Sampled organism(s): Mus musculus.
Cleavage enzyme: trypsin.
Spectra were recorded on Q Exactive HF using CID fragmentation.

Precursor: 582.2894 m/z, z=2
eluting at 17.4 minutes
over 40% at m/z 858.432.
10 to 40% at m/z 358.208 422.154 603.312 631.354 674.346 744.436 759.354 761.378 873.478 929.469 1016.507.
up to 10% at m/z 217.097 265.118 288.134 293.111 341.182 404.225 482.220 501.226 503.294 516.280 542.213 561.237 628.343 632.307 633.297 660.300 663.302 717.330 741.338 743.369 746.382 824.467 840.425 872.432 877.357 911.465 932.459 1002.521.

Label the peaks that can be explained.
y3+ = 358.208, y5+ = 516.280, y6+ = 603.312, y7+ = 674.346, y8+ = 761.378, y9+ = 858.432, y10+ = 929.469, y11+ = 1016.507, y3-NH3+ = 341.182, y8-H2O+ = 743.369, y9-H2O+ = 840.425, y10-H2O+ = 911.465, b2-H2O+ = 217.097, b3-H2O+ = 288.134, internal PSASGT = 501.226

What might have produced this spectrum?
FSAPSASGTPNK (99%)

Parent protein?
Caldesmon 1 (Cald1, E9QA15), residues 697 to 708.

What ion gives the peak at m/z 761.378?
The peak at m/z 761.378 belongs to y8+, i.e. the last 8 residues (SASGTPNK), charge 1+.

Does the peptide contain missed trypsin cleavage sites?
No site was missed.

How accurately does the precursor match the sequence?
Error +2.1 ppm vs. calculated m/z 582.2882.